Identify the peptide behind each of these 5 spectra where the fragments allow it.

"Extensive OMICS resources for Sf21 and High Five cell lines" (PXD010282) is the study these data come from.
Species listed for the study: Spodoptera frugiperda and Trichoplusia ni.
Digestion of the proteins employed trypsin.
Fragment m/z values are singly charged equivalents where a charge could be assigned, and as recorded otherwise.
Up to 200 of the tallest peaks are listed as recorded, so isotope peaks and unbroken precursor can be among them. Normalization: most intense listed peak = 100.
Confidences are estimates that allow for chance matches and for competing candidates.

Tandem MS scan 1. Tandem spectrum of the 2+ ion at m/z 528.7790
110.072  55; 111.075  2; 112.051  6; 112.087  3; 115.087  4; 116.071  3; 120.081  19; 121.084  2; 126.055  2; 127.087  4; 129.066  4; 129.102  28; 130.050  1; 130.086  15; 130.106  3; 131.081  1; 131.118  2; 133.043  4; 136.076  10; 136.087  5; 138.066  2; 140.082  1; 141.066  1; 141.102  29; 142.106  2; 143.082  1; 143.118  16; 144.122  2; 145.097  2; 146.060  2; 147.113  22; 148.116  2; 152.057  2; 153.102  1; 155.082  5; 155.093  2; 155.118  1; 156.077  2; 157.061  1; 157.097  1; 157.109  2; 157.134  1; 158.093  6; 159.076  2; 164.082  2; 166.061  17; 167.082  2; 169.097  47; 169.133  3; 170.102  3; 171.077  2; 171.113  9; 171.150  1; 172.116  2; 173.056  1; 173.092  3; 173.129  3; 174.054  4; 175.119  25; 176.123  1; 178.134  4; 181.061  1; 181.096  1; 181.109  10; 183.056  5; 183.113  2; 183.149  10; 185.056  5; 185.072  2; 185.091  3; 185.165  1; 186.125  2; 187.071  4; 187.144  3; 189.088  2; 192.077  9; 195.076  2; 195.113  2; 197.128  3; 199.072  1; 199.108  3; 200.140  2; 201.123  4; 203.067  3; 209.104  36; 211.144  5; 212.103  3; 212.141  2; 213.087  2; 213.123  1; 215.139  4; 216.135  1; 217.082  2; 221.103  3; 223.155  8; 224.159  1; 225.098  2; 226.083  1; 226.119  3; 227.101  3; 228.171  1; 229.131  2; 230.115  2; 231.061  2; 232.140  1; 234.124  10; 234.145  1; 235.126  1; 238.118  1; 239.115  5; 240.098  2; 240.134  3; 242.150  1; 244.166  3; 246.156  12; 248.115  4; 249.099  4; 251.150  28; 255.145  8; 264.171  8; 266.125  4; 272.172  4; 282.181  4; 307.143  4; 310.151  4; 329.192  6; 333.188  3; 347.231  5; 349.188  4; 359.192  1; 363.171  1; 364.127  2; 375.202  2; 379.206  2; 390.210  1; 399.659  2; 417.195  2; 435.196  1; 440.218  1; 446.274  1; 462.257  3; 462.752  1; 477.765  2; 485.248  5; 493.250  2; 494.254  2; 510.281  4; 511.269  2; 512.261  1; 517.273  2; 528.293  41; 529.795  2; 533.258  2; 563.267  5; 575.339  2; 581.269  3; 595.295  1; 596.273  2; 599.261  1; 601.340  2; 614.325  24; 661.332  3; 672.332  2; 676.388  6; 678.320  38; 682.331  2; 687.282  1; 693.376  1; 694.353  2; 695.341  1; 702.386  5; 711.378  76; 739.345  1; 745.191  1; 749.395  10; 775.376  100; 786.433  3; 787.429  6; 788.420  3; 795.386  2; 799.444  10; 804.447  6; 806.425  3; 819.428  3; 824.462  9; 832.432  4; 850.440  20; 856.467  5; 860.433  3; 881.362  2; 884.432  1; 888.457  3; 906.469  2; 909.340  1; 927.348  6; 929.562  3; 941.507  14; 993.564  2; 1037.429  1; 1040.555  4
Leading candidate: APLPPSM(ox)ATR
Posterior probability: 0.65
Alternative assignments: none of these (confidence 0.35)
Ions assigned: y7 (775.376), y7-CH4SO (711.378), b2 (169.097), y6 (678.320), a2 (141.102), y1 (175.119), y6-CH4SO (614.325), y8-CH4SO (824.462), b3-H2O (264.171), y3-H2O (329.192), y1-NH3 (158.093), b3 (282.181), y8 (888.457), immonium R-NH3 (112.087), b2 isotope (170.102), y5 (581.269), y1-H2O (157.109), a2 isotope (142.106), y5-CH4SO (517.273), y1 isotope (176.123)

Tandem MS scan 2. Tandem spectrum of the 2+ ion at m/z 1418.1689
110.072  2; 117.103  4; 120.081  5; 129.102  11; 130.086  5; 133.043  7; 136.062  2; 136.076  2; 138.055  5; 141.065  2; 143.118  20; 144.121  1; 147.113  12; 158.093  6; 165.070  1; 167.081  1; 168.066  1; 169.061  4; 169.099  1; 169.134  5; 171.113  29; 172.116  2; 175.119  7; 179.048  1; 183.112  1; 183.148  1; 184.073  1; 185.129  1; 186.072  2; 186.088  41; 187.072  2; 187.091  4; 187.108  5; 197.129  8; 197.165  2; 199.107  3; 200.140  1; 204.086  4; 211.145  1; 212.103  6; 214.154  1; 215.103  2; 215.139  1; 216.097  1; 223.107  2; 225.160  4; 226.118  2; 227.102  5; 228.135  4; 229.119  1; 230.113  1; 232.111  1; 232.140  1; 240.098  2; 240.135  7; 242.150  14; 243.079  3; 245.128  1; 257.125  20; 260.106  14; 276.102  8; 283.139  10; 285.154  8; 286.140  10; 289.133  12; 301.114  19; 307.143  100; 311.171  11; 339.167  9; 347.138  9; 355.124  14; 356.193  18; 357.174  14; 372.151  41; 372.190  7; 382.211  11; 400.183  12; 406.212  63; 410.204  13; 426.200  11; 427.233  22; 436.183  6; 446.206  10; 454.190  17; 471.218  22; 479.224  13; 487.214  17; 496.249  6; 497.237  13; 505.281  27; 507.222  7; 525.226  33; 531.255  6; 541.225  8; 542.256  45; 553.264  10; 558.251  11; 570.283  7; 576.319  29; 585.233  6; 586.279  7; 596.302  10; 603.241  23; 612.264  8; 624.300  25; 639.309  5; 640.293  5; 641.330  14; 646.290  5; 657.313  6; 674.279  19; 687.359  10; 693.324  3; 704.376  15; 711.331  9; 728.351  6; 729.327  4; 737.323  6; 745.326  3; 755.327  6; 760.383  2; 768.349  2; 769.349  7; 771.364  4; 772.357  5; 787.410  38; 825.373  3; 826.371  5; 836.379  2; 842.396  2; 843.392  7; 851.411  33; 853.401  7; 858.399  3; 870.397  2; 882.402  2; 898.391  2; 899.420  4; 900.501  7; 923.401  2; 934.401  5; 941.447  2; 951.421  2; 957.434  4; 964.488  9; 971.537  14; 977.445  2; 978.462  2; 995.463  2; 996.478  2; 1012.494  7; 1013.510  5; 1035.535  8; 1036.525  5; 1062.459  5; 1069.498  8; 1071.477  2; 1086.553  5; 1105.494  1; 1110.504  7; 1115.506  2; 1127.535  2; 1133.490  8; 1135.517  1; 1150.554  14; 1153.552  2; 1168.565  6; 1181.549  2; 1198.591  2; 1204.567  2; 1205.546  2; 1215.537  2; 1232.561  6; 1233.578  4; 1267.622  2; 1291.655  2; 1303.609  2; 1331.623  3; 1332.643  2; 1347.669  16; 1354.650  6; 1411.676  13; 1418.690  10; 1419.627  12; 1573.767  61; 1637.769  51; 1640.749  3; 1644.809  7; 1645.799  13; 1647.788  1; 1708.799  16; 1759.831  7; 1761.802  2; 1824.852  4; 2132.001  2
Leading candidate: AVANADVSGNLDAPEGGFDAIM(ox)QAVVC(cam)K
Posterior probability: 0.99
Ions assigned: y2 (307.143), y3 (406.212), y15-CH4SO (1573.767), y15 (1637.769), b6 (542.256), ANAD internal (372.151), AN internal (186.088), y7-CH4SO (787.410), b6-NH3 (525.226), y7 (851.411), y5 (576.319), b2 (171.113), y4 (505.281), b7-NH3 (624.300), PEGGFD internal (603.241), b5 (427.233), ANA internal (257.125), a2 (143.118), NAD internal (301.114), b4 (356.193), y16 (1708.799), y13-CH4SO (1347.669), y6 (704.376), b7 (641.330), y9-CH4SO (971.537), y10 (1150.554), VC(cam) internal (260.106), b3 (242.150), y13 (1411.676), b5-NH3 (410.204), y16-CH4SO isotope (1645.799), NADV internal (400.183), y2-H2O (289.133), y1 (147.113), y1-H2O (129.102), ADV internal (286.140), M(ox)QAV internal (446.206), b4-NH3 (339.167), y8 (964.488), M(ox)QA internal (347.138), b8-NH3 (711.331), VAN internal (285.154), y9 (1035.535), M(ox)Q internal (276.102), SGNL internal (372.190), immonium C(cam) (133.043), y16-CH4SO (1644.809), y17-CH4SO (1759.831), y8-CH4SO (900.501), b12-NH3 (1110.504), b8 (728.351), y12 (1354.650), AN-CO internal (158.093), PE internal (227.102), y1-NH3 (130.086), VS internal (187.108), immonium F (120.081), NL internal (228.135), AN internal isotope (187.091), b10 (899.420), PE-CO internal (199.107), b9-NH3 (768.349), AD internal (187.072), DV internal (215.103), b13-NH3 (1181.549), b10-NH3 (882.402), b2 isotope (172.116), b12 (1127.535), VC(cam)-CO internal (232.111), LD internal (229.119), AI internal (185.129), NL-CO internal (200.140), AP internal (169.099), a2 isotope (144.121), a3 (214.154)

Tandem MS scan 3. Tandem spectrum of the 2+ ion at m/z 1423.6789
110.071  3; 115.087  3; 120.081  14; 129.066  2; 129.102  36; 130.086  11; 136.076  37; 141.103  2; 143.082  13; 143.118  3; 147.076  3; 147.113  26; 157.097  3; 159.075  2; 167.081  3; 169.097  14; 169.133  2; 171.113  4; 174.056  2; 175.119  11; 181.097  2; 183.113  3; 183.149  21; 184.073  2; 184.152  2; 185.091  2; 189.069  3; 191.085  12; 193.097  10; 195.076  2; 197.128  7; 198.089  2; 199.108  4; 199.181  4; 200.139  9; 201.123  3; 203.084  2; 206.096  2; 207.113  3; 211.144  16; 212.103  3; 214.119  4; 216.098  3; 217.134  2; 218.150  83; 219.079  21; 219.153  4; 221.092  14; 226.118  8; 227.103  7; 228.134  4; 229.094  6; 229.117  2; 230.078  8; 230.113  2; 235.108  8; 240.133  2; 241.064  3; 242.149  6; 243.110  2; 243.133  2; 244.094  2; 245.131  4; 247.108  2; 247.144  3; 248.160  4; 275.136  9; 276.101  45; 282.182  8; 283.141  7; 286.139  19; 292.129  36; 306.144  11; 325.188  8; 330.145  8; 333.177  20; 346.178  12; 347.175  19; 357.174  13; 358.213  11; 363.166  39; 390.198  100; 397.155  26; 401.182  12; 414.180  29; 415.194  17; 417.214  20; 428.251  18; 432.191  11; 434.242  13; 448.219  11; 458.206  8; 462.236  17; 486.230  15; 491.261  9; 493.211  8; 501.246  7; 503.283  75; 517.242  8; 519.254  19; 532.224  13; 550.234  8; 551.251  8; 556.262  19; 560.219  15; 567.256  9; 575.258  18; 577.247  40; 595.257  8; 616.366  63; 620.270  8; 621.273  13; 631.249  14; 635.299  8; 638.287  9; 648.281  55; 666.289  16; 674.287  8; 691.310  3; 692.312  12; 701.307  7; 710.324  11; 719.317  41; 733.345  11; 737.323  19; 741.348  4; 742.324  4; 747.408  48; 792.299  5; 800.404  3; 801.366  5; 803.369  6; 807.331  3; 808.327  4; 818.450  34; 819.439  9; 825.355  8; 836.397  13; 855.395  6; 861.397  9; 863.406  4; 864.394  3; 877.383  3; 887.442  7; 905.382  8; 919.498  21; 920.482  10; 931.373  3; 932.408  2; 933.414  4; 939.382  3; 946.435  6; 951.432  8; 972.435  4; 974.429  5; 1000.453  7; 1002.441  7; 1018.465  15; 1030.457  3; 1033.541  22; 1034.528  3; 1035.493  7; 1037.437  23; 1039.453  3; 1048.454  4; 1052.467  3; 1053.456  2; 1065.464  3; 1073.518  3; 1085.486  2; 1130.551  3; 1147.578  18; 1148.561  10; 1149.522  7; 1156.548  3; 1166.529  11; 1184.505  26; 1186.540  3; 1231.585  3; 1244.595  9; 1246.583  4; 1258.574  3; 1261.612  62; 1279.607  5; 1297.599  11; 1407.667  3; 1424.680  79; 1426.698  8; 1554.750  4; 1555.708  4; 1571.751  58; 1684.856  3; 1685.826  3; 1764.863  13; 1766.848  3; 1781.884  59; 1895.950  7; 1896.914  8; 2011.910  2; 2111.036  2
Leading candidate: SMGVGYAAVDNPIFYNNNTAMLLGDAK
Posterior probability: 0.99
Ions assigned: y4 (390.198), y2 (218.150), y5 (503.283), y6 (616.366), y12 (1261.612), y16 (1781.884), y14 (1571.751), b7-H2O (648.281), y7 (747.408), b3 (276.101), b8-H2O (719.317), b6-H2O (577.247), GYAA internal (363.166), immonium Y (136.076), GYA internal (292.129), y1-H2O (129.102), y8 (818.450), b5-H2O (414.180), y1 (147.113), y10 (1033.541), b2 (219.079), PI-CO internal (183.149), y9 (919.498), TAML internal (417.214), y3 (333.177), b8 (737.323), AVD internal (286.139), y11 (1147.578), PI internal (211.144), b7 (666.289), GY internal (221.092), immonium F (120.081), y16-NH3 (1764.863), AAVD internal (357.174), b9 (836.397), AA internal (143.082), a2 (191.085), YAA internal (306.144), b5 (432.191), PIF internal (358.213), y1-NH3 (130.086), GY-CO internal (193.097), a6 (567.256), y2-H2O (200.139), y12-NH3 (1244.595), YA internal (235.108), DN internal (230.078), b10 (951.432), b6 (595.257), NPI internal (325.188), y17 (1895.950), AAV internal (242.149), NN internal (229.094), GVG internal (214.119), y2 isotope (219.153), ML internal (245.131), AV internal (171.113), b10-H2O (933.414), y2-NH3 (201.123), GV internal (157.097), y13-NH3 (1407.667), AA-CO internal (115.087), b11 (1065.464), AV-CO internal (143.118), b13-NH3 (1258.574), y11-NH3 (1130.551), MG internal (189.069), NT internal (216.098), NP internal (212.103), YA-CO internal (207.113), AM internal (203.084), NT-H2O internal (198.089), GDA internal (244.094), PI-CO internal isotope (184.152)

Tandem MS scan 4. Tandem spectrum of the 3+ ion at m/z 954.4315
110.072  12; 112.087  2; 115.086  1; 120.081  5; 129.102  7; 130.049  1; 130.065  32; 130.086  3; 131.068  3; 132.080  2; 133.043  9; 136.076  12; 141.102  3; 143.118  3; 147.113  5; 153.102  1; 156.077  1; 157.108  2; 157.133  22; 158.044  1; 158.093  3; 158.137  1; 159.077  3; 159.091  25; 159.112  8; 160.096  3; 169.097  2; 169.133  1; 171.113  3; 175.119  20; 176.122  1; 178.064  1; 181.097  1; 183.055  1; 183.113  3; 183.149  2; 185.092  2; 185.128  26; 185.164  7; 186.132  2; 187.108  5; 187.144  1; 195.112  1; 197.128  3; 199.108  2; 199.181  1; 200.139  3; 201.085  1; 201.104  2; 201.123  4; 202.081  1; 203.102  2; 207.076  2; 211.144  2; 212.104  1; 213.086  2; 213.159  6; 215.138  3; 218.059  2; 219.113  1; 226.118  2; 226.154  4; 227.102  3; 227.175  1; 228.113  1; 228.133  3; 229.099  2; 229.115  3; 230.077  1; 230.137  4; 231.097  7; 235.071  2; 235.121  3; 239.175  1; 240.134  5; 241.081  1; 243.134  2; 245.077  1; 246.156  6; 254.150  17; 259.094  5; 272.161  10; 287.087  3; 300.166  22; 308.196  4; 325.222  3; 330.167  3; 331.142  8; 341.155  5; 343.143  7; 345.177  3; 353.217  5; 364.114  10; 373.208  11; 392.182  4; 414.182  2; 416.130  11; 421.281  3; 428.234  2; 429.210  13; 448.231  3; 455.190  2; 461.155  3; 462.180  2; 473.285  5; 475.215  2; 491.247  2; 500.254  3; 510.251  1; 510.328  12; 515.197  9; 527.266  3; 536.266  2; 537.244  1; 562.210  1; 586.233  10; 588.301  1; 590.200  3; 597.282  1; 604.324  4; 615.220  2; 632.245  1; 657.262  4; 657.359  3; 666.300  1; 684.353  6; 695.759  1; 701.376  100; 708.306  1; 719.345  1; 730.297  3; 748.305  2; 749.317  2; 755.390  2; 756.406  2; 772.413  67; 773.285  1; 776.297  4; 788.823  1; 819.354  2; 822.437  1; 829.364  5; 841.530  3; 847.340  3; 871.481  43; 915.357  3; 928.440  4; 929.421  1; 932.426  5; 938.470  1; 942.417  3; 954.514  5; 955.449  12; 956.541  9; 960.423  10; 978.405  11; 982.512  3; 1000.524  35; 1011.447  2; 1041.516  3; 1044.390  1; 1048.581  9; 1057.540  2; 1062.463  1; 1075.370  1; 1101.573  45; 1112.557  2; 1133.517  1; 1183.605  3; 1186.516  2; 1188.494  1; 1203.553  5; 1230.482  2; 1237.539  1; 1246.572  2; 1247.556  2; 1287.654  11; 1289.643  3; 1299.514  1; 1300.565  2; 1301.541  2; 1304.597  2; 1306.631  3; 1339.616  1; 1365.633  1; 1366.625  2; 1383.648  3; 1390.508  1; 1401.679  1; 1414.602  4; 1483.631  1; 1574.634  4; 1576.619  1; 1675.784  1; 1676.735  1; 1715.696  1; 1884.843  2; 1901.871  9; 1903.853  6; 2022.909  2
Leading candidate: IASVEC(cam)YHPENNC(cam)WTEVAPMNIAR
Posterior probability: 0.99
Ions assigned: y6 (701.376), y7 (772.413), y10 (1101.573), y8 (871.481), y9 (1000.524), b2 (185.128), immonium W (159.091), a2 (157.133), y1 (175.119), b3-H2O (254.150), immonium H (110.072), immonium Y (136.076), y11 (1287.654), b3 (272.161), b8 (960.423), immonium C(cam) (133.043), y16 (1901.871), SV-CO internal (159.112), TE internal (231.097), PMN internal (343.143), y2 (246.156), y6-NH3 (684.353), a8 (932.426), y4 (473.285), b4-H2O (353.217), SV internal (187.108), b12 (1414.602), y5 (604.324), b13 (1574.634), VA internal (171.113), y1-NH3 (158.093), NI internal (228.133), NI-CO internal (200.139), VA-CO internal (143.118), PE internal (227.102), AS internal (159.077), HP internal (235.121), immonium W isotope (160.096), TEV internal (330.167), AP-CO internal (141.102), y9-H2O (982.512), b8-H2O (942.417), PMNIA internal (527.266), EC(cam)YH internal (590.200), PE-CO internal (199.108), APMN internal (414.182), AP internal (169.097), y7-NH3 (755.390), PENNC(cam) internal (615.220), PM internal (229.099), TE-CO internal (203.102), PM-CO internal (201.104), PENN internal (455.190), b2 isotope (186.132), y1-H2O (157.108), b11 (1300.565), immonium R-NH3 (112.087), y17-NH3^2+ (1011.447), TE-H2O internal (213.086), y16-NH3 (1884.843), b10 (1186.516), NC(cam)WT internal (562.210), y1 isotope (176.122), a2 isotope (158.137)

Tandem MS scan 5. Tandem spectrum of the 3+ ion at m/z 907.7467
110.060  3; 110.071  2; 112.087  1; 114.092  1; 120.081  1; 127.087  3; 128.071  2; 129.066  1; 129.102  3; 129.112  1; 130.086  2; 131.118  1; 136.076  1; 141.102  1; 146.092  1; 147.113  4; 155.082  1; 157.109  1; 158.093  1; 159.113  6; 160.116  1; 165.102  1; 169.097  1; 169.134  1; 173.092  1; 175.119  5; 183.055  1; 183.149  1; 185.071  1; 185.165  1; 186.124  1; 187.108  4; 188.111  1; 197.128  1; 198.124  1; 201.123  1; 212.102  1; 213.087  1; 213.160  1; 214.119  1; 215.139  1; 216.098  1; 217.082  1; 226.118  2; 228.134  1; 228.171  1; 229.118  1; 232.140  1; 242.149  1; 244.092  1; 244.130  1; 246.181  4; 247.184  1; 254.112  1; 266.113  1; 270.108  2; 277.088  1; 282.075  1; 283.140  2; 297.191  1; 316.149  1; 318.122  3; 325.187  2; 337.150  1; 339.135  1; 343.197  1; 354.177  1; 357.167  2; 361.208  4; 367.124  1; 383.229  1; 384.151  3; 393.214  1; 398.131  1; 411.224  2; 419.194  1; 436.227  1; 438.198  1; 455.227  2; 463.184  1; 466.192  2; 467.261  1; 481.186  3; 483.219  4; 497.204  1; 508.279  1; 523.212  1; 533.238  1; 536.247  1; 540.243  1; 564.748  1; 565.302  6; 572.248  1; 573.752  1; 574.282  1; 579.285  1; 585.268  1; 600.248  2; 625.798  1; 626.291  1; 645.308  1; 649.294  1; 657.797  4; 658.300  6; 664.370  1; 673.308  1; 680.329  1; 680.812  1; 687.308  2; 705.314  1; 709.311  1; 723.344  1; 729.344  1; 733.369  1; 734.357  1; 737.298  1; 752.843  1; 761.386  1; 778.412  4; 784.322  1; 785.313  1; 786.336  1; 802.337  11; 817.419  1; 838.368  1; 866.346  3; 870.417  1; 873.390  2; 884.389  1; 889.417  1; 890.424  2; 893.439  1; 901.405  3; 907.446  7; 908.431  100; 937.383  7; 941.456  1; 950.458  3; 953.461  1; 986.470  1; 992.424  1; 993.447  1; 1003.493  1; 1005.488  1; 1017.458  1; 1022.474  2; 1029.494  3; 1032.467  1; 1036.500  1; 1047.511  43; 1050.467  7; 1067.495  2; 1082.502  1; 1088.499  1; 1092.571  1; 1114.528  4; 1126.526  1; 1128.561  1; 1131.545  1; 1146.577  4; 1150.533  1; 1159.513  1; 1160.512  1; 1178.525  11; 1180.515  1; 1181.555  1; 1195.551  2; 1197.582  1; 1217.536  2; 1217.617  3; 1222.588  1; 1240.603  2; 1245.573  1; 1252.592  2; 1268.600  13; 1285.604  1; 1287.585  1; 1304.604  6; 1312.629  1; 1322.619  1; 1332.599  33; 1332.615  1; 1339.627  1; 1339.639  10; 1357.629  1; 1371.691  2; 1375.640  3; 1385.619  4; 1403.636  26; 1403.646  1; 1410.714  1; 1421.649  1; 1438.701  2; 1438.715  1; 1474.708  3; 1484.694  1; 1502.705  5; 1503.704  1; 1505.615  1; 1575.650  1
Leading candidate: not identified